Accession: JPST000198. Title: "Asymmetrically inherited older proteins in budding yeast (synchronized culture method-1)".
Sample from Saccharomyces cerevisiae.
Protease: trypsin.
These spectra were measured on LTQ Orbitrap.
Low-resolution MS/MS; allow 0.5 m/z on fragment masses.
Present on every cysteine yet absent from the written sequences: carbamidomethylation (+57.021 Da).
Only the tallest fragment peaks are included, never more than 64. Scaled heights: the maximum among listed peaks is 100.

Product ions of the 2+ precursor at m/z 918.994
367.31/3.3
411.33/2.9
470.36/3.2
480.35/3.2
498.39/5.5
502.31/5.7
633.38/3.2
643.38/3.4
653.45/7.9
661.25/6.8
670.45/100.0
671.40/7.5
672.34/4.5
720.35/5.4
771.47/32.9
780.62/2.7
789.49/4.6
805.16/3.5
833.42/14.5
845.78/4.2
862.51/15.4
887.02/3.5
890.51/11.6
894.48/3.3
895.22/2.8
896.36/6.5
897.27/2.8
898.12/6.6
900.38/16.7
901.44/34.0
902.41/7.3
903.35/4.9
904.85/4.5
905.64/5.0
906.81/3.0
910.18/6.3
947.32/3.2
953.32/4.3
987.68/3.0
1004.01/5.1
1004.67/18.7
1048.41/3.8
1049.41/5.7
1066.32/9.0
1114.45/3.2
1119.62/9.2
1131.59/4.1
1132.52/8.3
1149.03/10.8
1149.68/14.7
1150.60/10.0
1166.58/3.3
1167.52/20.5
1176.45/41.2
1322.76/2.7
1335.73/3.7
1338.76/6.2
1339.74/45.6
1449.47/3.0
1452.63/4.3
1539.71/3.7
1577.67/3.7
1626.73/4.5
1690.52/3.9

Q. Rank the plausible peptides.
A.
1. IPSSIYGDNLTPANQIK[Label:13C(6)] | 90%
2. IPSSIYGDNTLPANQIK[Label:13C(6)] | 5%
These differ by one swap of neighbours.

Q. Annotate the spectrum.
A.
- y12++, 670.45
- y12, 1339.74
- y11, 1176.45
- y9, 1004.67
- y16++, 862.51
- b8, 833.42
- y8, 890.51
- y10, 1119.62
- precursor-H2O++, 910.18
- b5, 498.39
- b6-H2O, 643.38
- b4-H2O, 367.31
- a6, 633.38
- b9, 947.32
- b5-H2O, 480.35
- a5, 470.36
- y12-NH3, 1322.76

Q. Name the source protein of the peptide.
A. Kelch repeat-containing protein 1 (KEL1, P38853), residues 594 to 610.

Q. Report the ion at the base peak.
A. Ion y12++ is the peak at m/z 670.45: the last 12 residues (YGDNLTPANQIK), charge 2+.

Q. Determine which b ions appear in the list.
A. b5, b8 and b9.